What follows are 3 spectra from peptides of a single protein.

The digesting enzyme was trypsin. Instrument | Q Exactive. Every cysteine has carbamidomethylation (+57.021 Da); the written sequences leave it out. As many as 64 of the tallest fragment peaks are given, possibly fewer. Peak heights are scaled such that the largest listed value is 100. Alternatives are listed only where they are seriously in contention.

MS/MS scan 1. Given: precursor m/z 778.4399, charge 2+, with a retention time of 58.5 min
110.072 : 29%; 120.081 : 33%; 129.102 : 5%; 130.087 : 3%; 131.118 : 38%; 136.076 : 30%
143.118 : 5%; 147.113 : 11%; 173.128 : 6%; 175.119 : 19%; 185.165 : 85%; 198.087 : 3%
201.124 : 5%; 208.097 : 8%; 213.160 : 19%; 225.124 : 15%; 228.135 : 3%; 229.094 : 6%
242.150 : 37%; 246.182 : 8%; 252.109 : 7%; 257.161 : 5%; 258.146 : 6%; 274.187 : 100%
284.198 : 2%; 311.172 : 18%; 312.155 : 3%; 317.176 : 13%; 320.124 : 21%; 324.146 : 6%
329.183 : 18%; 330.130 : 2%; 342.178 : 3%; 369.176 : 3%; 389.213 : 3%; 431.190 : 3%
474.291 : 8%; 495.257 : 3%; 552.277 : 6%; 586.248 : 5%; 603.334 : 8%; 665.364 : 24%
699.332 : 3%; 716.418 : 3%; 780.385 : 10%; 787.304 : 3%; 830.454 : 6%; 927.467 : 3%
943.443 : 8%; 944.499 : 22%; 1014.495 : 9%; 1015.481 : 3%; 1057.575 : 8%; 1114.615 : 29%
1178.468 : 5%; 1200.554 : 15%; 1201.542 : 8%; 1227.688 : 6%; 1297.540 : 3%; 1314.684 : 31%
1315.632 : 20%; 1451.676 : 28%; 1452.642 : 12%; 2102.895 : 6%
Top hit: LQSLGINNLEDIVK
Assignment confidence: near certain
Alternative assignments: -
Assignments:
ion	m/z
y1-18	129.102
y1-17	130.087
y1	147.113
b2-17	225.124
b2	242.150
y2	246.182
internal SLG	258.146
internal LGI	284.198
b3-18	311.172
b3-17	312.155
b3	329.183
internal INN	342.178
y4	474.291
y5	603.334
y6	716.418
y7	830.454
y8-17	927.467
y8	944.499
y9	1057.575
y10	1114.615
y11	1227.688

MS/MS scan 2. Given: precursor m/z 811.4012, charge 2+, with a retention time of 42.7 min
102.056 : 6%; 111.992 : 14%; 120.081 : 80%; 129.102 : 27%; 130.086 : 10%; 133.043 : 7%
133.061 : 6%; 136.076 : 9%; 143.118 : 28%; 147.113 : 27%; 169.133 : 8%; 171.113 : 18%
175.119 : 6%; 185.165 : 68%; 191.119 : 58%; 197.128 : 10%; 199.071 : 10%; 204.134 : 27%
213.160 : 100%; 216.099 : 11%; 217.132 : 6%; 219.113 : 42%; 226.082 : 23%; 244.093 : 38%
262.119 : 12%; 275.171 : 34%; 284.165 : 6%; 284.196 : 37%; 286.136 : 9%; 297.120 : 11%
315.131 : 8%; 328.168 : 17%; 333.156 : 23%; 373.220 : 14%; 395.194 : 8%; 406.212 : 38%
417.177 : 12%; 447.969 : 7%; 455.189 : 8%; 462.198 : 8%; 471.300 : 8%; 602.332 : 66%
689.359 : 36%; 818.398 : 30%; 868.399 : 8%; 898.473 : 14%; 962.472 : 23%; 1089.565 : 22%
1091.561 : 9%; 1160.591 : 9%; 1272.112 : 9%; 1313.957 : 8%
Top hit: AFNEAGTIESPVMAGK
Assignment confidence: near certain
Alternative assignments: -
Assignments:
ion	m/z
E immonium	102.056
F immonium	120.081
y1-18	129.102
y1-17	130.086
y1	147.113
internal PV-28	169.133
a2	191.119
internal PV	197.128
y2	204.134
internal NE-28	216.099
b2	219.113
internal NE-18	226.082
internal NE	244.093
internal FN	262.119
y3	275.171
internal NEA-18	297.120
internal NEA	315.131
internal PVM	328.168
b3	333.156
y4	406.212
b4	462.198
y6	602.332
y7	689.359
y8	818.398
y11	1089.565
y12	1160.591

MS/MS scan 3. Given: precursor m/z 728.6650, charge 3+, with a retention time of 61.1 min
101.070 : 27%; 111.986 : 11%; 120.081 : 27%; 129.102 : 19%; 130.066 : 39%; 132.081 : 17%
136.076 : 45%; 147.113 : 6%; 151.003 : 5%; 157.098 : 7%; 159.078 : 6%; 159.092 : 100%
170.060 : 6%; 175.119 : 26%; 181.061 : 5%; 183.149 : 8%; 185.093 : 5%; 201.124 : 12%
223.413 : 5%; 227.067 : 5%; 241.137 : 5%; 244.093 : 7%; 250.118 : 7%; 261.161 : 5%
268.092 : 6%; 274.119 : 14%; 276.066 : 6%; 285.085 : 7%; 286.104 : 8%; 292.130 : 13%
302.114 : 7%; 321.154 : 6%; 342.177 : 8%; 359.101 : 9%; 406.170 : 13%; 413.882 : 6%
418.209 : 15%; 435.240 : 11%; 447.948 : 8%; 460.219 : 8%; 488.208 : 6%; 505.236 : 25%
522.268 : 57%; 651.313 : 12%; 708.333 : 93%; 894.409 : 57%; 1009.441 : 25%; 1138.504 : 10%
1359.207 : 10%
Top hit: AGVNYQWDIQDWGESPYR
Assignment confidence: near certain
Alternative assignments: -
Assignments:
ion	m/z
a2	101.070
internal GV-28	129.102
Y immonium	136.076
internal GV	157.098
W immonium	159.092
y1	175.119
internal SP	185.093
internal QD	244.093
internal WD-28	274.119
internal YQ	292.130
internal WD	302.114
y2-17	321.154
b4	342.177
internal NYQ	406.170
y3-17	418.209
y3	435.240
b5-17	488.208
b5	505.236
y4	522.268
y5	651.313
y6	708.333
y7	894.409
y8	1009.441

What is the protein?
Dentilisin component prcA like protein (prcA, S5ZVT0, Treponema pedis).

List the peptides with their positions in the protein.
AFNEAGTIESPVMAGK (382-397), LQSLGINNLEDIVK (499-512), AGVNYQWDIQDWGESPYR (544-561).

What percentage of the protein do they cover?
8% of the protein: 48 of 603 residues.